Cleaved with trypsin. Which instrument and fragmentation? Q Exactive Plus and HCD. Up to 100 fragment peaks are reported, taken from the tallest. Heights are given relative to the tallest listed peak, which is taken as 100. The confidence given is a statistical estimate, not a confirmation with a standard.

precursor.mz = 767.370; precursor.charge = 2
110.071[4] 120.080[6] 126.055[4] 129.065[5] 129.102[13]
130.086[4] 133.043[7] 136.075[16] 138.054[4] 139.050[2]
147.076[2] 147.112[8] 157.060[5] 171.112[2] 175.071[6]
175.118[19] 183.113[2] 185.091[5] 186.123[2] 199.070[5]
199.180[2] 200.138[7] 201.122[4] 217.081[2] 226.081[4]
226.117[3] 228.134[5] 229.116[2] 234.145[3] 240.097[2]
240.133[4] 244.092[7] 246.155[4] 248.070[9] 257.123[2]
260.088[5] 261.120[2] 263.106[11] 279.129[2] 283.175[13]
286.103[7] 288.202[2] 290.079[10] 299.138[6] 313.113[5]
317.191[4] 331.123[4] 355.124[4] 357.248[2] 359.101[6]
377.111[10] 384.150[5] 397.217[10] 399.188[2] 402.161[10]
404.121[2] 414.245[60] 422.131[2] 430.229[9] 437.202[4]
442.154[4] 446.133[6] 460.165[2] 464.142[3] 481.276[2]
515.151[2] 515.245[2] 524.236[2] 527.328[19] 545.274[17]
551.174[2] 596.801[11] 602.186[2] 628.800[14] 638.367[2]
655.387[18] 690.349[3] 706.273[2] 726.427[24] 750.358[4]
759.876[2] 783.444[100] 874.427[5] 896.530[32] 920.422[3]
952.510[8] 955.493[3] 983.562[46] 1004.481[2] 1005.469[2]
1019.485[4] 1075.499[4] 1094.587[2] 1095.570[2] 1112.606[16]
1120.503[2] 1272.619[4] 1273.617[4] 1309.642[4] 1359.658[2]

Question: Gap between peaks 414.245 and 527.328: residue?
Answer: The gap is 113.083, which matches leucine or isoleucine (L/I), residue mass 113.084.

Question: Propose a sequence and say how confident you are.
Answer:
#1 SSSC[Carbamidomethyl]ESLGAQLPAAR	99%

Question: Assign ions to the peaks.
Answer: 129.065 internal-GA; 133.043 immonium C(cam); 147.076 a2+; 157.060 b2-H2O+; 171.112 internal-LG; 175.071 b2+; 175.118 y1+; 183.113 internal-SL-H2O; 199.070 internal-ES-H2O; 201.122 internal-SL; 217.081 internal-ES; 240.133 internal-PAA; 244.092 b3-H2O+; 246.155 y2+; 248.070 internal-SC[Carbamidomethyl]; 257.123 internal-GAQ; 290.079 internal-C[Carbamidomethyl]E; 317.191 y3+; 359.101 internal-SC[Carbamidomethyl]E-H2O; 377.111 internal-SC[Carbamidomethyl]E; 397.217 y4-NH3+; 404.121 b4-H2O+; 414.245 y4+; 422.131 b4+; 464.142 internal-SSC[Carbamidomethyl]E; 527.328 y5+; 551.174 b5+; 638.367 y6-NH3+; 655.387 y6+; 726.427 y7+; 783.444 y8+; 896.530 y9+; 983.562 y10+; 1094.587 y11-H2O+; 1095.570 y11-NH3+; 1112.606 y11+; 1120.503 b11+; 1272.619 y12+; 1273.617 y12+ M+1; 1359.658 y13+

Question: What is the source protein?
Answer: Phosphatidylinositol-3,5-bisphosphate 3-phosphatase MTMR2 (Mtmr2, Q9Z2D1), residues 4 to 18.

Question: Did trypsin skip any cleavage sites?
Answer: It has none.